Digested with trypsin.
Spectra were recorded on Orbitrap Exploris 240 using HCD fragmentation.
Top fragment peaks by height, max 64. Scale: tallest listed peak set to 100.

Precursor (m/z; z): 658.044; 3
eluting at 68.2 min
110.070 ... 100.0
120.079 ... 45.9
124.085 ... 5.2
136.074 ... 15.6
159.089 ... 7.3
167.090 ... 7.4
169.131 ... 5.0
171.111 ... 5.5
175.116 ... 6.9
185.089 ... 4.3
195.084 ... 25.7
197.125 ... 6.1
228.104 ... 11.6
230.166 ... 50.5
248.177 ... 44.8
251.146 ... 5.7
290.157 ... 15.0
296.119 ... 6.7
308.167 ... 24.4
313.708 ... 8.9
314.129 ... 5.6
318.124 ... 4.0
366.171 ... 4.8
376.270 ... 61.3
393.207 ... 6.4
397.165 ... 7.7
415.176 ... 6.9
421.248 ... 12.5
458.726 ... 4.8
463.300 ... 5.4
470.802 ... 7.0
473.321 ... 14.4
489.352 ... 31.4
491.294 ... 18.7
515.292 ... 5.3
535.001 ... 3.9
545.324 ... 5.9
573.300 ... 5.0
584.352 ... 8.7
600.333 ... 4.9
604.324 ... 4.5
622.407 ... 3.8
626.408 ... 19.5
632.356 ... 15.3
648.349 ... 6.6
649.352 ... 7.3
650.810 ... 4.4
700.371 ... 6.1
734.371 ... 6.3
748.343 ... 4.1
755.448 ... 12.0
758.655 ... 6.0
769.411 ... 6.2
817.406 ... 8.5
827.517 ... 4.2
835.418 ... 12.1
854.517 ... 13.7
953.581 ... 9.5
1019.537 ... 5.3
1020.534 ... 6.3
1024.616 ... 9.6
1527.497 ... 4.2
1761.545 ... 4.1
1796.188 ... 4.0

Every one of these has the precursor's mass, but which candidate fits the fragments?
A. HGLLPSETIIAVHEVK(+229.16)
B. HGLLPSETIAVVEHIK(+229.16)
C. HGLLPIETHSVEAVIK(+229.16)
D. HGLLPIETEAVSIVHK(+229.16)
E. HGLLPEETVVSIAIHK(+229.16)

Candidate B: HGLLPSETIAVVEHIK(+229.16). Counting the matched b and y ions gives 7 for A, 14 for B, 5 for C, 4 for D and 6 for E.

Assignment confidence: almost certain, 99%
Annotation:
m/z 376.270: y1
m/z 489.352: y2
m/z 626.408: y3
m/z 313.708: y3²⁺
m/z 755.448: y4
m/z 854.517: y5
m/z 953.581: y6
m/z 1024.616: y7
m/z 195.084: b2
m/z 308.167: b3
m/z 421.248: b4
m/z 734.371: b7
m/z 835.418: b8
m/z 1019.537: b10
m/z 290.157: b3-H2O
m/z 817.406: b8-H2O
m/z 600.333: b12-H2O²⁺
m/z 167.090: a2
m/z 171.111: int(GL)
m/z 185.089: int(PS)
m/z 251.146: int(HI)
m/z 296.119: int(PSE-H2O)
m/z 314.129: int(PSE)
m/z 318.124: int(SET)
m/z 366.171: int(VEH)
m/z 415.176: int(PSET)
m/z 110.070: imm H
m/z 230.166: cleaved tag
m/z 1020.534: b10+i